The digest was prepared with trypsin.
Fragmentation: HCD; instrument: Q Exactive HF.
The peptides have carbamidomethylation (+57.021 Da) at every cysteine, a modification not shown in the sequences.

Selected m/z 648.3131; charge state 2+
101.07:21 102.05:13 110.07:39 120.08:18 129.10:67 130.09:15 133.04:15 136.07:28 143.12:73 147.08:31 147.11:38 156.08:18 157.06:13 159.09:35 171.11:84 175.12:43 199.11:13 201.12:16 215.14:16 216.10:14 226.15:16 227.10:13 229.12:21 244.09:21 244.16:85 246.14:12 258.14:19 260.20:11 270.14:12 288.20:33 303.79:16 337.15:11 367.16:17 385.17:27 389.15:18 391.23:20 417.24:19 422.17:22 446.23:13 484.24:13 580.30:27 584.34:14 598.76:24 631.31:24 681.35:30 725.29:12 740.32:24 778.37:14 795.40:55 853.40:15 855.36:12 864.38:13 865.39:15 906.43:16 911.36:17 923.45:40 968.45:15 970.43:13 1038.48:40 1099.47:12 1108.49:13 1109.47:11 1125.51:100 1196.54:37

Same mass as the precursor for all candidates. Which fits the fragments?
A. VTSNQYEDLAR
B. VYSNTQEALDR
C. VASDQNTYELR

Option C, VASDQNTYELR.

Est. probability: 0.99
Marked peaks: 175.12 y1 | 288.20 y2 | 417.24 y3 | 580.30 y4 | 681.35 y5 | 795.40 y6 | 923.45 y7 | 1038.48 y8 | 1125.51 y9 | 1196.54 y10 | 171.11 b2 | 258.14 b3 | 778.37 y6-NH3 | 906.43 y7-NH3 | 1108.49 y9-NH3 | 143.12 a2 | 216.10 int. NT | 244.09 int. DQ | 101.07 immonium Q | 102.05 immonium E | 136.07 immonium Y